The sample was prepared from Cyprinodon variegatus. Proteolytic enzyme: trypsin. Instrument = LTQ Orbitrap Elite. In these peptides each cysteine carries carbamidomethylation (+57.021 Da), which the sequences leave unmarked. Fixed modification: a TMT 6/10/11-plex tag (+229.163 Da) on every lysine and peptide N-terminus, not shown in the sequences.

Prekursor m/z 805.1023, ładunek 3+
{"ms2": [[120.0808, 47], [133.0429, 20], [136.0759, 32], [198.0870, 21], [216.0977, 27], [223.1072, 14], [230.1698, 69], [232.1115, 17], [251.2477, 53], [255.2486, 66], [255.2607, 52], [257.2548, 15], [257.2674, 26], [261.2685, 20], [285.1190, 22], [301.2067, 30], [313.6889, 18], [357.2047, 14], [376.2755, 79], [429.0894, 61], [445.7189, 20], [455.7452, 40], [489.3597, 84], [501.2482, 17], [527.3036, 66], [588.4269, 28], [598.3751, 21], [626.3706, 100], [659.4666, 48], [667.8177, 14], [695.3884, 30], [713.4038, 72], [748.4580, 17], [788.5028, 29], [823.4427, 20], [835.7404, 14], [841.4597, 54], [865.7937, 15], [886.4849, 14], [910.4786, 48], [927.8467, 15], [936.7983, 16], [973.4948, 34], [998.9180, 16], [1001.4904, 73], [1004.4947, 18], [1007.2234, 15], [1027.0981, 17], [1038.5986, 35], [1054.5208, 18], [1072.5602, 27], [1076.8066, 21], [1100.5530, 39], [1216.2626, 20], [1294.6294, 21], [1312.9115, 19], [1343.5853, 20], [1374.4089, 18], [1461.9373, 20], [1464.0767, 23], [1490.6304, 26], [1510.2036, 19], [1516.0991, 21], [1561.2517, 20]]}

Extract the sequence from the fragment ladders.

Precursor (3+) at m/z 805.1023: neutral mass 2412.285 Da.

y-ion series, C-terminus onward, starting at 19.018 (water plus a proton):
y1 376.2755: +357.2577 = K(+229.16)
y2 489.3597: +113.0842 = L/I
y3 588.4269: +99.0672 = V
y4 659.4666: +71.0397 = A
y5 788.5028: +129.0362 = E
y7 1038.5986: +250.0958 = a gap that may be S + Y (this step gives no order)
From the last y ion up to MH+: 1374.69 = a gap of unknown composition

b-ion series, N-terminus onward, starting at 1.007 (a proton):
b1 301.2067: +300.1994 = A with the terminal +229.16
b3 527.3036: +226.0969 = a gap that may be E + P (this step gives no order)
b4 626.3706: +99.0670 = V
b5 713.4038: +87.0332 = S
b6 841.4597: +128.0559 = Q
b7 1001.4904: +160.0307 = C(+57.02)
b8 1100.5530: +99.0626 = V

Across the two ladders, b 1100.5530 to the complement of y 1038.5986: 275.15 = a gap of unknown composition

Putting the steps together: A(226.0969 Da)VSQCV(275.15 Da)(250.0958 Da)EAVLK. This is not a full sequence. Leu and Ile weigh the same, so both are written L.

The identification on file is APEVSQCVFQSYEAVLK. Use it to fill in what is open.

The gap of 226.0969 is PE, calculated 226.095.
The gap of 275.15 is FQ, calculated 275.127.
The gap of 250.0958 is SY, calculated 250.095.
Peptide mass: 2412.276 Da (calculated).

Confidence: confident, 99%
Ion assignments: 376.2755 is y1, 489.3597 is y2, 588.4269 is y3, 659.4666 is y4, 788.5028 is y5, 1038.5986 is y7, 301.2067 is b1, 527.3036 is b3, 626.3706 is b4, 713.4038 is b5, 841.4597 is b6, 1001.4904 is b7, 1100.5530 is b8, 695.3884 is b5-18, 823.4427 is b6-18, 598.3751 is a4, 973.4948 is a7, 1072.5602 is a8, 198.0870 is SQ-18 internal, 216.0977 is SQ internal, 120.0808 is imm(F), 133.0429 is imm(C(cam)), 136.0759 is imm(Y), 230.1698 is cleaved tag